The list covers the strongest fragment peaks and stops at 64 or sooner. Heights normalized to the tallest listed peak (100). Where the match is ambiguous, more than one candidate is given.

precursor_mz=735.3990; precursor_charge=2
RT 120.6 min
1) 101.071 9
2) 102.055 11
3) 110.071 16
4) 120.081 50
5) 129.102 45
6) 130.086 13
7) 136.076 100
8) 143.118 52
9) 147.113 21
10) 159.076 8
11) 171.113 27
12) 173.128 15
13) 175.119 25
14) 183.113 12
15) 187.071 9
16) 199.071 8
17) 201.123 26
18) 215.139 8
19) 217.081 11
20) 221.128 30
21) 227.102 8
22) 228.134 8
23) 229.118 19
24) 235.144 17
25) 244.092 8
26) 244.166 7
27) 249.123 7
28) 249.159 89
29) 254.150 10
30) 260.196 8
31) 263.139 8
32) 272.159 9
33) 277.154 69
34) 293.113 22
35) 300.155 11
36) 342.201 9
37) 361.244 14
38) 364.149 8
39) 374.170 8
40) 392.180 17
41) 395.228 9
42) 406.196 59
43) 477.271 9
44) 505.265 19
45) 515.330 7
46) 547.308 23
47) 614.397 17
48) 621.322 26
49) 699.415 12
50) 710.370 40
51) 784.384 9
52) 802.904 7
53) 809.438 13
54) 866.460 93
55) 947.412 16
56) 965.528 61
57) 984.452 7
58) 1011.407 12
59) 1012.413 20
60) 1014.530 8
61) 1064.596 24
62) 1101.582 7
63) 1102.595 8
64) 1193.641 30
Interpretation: LYEVVGVYGETIK
P(correct): 0.99
Molecular formula: C69H108N14O21; Calculated mass: 1468.7813 Da; Matched intensity: 64%; Bonds covered: 10 of 12
Annotation: 102.055: imm(E), 129.102: y1-H2O, 130.086: y1-NH3, 136.076: imm(Y), 147.113: y1, 159.076: int GE-CO, 187.071: int GE, 201.123: int EV-CO, 215.139: int TI, 229.118: int EV, 235.144: int VY-CO, 249.159: a2, 260.196: y2, 263.139: int VY, 277.154: b2, 293.113: int YE, 361.244: y3, 374.170: int YEV-H2O, 392.180: int YEV, 406.196: b3, 477.271: a4, 505.265: b4, 547.308: y5, 710.370: y6, 809.438: y7, 866.460: y8, 965.528: y9, 1064.596: y10, 1193.641: y11

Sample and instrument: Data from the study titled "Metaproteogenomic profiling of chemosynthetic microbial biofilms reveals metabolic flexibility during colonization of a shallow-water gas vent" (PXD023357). Proteins extracted in Laemmli buffer with DTT, sonication, 95 °C, then urea; SDS-PAGE in-gel tryptic digest; label-free nanoLC-MS/MS on C18 with Q Exactive HF, data-dependent top-20 HCD; X!Tandem search against metagenomes. The sample: organism: microbial mat metagenome (Epsilon- and Gammaproteobacteria); material: filamentous microbial biofilm; setting: shallow-water marine gas vent, about 3 m depth; extract: total protein, Laemmli buffer and urea, in-gel trypsin digest; method: label-free nanoLC-MS/MS, C18, Q Exactive HF, data-dependent acquisition. The protease here was trypsin.